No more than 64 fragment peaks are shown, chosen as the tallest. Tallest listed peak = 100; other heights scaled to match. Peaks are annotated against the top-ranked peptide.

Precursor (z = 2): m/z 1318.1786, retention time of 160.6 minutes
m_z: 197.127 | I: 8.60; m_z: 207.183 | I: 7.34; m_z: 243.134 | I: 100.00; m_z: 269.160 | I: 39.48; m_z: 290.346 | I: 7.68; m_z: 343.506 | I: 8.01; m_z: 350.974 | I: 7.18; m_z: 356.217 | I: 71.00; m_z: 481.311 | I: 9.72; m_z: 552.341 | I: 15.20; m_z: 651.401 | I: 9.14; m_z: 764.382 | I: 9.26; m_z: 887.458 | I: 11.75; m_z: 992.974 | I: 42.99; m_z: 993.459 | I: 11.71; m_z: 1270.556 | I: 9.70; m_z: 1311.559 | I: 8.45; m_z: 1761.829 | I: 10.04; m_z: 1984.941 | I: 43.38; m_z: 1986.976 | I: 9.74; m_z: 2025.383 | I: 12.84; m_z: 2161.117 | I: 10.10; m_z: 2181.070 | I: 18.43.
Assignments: y2 at 269.160; y4 at 481.311; y8 at 887.458; y18 at 1984.941; y18²⁺ at 992.974; y20 at 2181.070; b2 at 243.134; b3 at 356.217; b5 at 552.341; b6 at 651.401; internal VP at 197.127
Interpretation: LELVPVPQGAYGDFYVGDAYLVLH
Match probability: 0.90
Mods: none
Chemical formula: C126H183N27O35
Monoisotopic mass: 2634.3370 Da
Backbone bonds with an ion: 8 of 23
Protein's organism: Mus musculus
Precursor neutral mass: 2634.343 Da
Termini: one end was not made by the enzyme
Residues the ladder does not order: L1-E2, P7-V16, G17-Y20, L21-V22, L23-H24

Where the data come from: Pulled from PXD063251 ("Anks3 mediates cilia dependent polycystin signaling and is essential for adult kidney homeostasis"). In terms of species, the sample is from Mus musculus. Sample details: strain: Pkd1 flox/flox; Pax8rtTA; TetOCre; material: primary kidney cell culture; extract: anti-Anks3 immunoprecipitate, 75 kDa gel band. Enzyme used for proteolysis: trypsin. Mass spectrometer used: Q Exactive Plus.